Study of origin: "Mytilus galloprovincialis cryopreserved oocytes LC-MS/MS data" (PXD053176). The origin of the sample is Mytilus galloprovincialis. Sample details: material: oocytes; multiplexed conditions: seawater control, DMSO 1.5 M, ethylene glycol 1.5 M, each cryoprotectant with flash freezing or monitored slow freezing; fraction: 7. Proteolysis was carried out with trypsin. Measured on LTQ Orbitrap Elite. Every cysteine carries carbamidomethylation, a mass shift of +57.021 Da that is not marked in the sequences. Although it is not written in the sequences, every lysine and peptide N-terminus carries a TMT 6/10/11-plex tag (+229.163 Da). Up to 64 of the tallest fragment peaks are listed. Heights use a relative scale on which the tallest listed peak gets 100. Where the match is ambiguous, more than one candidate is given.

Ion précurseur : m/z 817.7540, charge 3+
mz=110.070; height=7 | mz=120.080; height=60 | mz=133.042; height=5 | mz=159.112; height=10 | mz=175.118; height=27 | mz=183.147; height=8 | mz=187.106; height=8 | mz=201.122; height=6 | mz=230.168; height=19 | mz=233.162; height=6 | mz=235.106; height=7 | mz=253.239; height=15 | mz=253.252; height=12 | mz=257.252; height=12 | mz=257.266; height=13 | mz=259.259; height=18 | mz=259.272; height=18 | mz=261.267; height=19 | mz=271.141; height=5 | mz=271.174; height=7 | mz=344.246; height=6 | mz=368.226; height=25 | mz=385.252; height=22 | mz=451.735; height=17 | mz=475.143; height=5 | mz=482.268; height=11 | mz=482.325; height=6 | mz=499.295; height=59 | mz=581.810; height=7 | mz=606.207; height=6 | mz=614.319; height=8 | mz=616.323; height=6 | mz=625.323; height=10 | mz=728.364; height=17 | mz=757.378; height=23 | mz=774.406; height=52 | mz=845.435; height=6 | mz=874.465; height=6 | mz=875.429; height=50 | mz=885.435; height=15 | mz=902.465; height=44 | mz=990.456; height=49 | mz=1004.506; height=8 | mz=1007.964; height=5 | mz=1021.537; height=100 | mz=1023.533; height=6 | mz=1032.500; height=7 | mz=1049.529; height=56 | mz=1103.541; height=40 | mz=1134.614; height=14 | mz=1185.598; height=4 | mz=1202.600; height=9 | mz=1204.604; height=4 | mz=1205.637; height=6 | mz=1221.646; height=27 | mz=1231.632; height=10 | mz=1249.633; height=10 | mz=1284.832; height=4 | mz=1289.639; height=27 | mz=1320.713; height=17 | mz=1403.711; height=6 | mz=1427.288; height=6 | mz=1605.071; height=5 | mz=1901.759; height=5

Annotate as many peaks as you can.
175.118: y1 +R, 385.252: y3 +PL, 499.295: y4 +N, 614.319: y5 +D, 728.364: y6 +N, 875.429: y7 +F, 990.456: y8 +D, 1103.541: y9 +L, 1202.600: y10 +V, 1289.639: y11 +S, 774.406: b4, 845.435: b5 +A, 902.465: b6 +G, 451.735: b6^2, 1049.529: b7 +F, 581.810: b8^2 +L, 1249.633: b9 +S, 625.323: b9^2, 271.174: y2-NH3, 368.226: y3-NH3, 482.268: y4-NH3, 482.325: b2-NH3, 757.378: b4-NH3, 885.435: b6-NH3, 1032.500: b7-NH3, 1231.632: b9-H2O, 616.323: b9-H2O^2, 874.465: a6, 1021.537: a7, 1221.646: a9, 159.112: internal SV-CO, 187.106: internal SV, 201.122: internal LS, 120.080: imm. F, 133.042: imm. C(cam), 230.168: cleaved tag

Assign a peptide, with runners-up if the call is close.
RICDAGFLSVLDFNDNPLR - 0.99